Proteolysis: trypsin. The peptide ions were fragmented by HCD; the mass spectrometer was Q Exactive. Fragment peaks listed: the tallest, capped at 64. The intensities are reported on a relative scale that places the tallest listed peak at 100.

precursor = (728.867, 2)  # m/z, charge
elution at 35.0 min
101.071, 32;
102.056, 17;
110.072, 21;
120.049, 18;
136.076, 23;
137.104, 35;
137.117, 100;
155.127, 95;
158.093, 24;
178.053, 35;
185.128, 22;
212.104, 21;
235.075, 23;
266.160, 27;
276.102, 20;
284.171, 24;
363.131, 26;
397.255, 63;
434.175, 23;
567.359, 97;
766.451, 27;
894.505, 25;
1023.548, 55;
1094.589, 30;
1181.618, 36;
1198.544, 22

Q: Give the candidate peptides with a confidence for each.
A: AGM[Oxidation]SAEQAQGLLEK[Label:13C(6)15N(2)]
ID confidence: 99%

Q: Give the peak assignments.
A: a2 at 101.071 | E immonium at 102.056 | y1-18 at 137.117 | y1 at 155.127 | b3-64 at 212.104 | internal M[Oxidation]S at 235.075 | y2-18 at 266.160 | b3 at 276.102 | y2 at 284.171 | b4 at 363.131 | y3 at 397.255 | b5 at 434.175 | y5 at 567.359 | y7 at 766.451 | y8 at 894.505 | y9 at 1023.548 | y10 at 1094.589 | y11 at 1181.618

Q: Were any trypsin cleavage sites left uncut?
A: The peptide contains none.

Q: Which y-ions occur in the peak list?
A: y1, y2, y3, y5, y7, y8, y9, y10 and y11.

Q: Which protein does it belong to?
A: Glutathione S-transferase kappa 1 (GSTK1, Q9Y2Q3, Homo sapiens), residues 145 to 158.